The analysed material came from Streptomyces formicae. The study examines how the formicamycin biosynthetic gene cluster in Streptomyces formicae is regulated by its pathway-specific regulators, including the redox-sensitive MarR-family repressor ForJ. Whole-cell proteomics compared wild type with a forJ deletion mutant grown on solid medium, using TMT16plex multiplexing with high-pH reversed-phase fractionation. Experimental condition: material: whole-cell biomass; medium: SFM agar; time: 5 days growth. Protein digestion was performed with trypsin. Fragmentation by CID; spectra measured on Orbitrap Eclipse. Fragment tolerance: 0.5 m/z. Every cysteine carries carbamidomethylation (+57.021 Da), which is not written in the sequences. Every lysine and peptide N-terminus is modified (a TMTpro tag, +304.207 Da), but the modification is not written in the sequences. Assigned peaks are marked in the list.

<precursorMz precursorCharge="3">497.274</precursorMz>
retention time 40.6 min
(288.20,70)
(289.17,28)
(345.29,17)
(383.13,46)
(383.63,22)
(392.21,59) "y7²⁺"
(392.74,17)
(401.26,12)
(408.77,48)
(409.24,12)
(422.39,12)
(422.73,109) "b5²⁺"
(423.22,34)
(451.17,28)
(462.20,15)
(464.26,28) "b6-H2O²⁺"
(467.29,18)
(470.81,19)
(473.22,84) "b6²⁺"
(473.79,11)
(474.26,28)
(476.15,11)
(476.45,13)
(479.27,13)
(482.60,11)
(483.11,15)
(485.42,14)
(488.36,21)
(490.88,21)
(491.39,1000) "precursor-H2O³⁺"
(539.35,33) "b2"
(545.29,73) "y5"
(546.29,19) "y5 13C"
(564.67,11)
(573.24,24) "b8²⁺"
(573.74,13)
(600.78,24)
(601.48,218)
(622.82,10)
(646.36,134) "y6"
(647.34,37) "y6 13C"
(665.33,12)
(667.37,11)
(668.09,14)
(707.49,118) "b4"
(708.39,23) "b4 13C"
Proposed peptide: YAPAHTAEVAR [secure]
Share of listed intensity explained: 67%; Bond coverage: 5 of 10; Protein: Aldo-keto reductase (KY5_0368, A0A291Q1L5); Residues: 319-329; Protein's organism: Streptomyces formicae; Observed mass: 1488.800 Da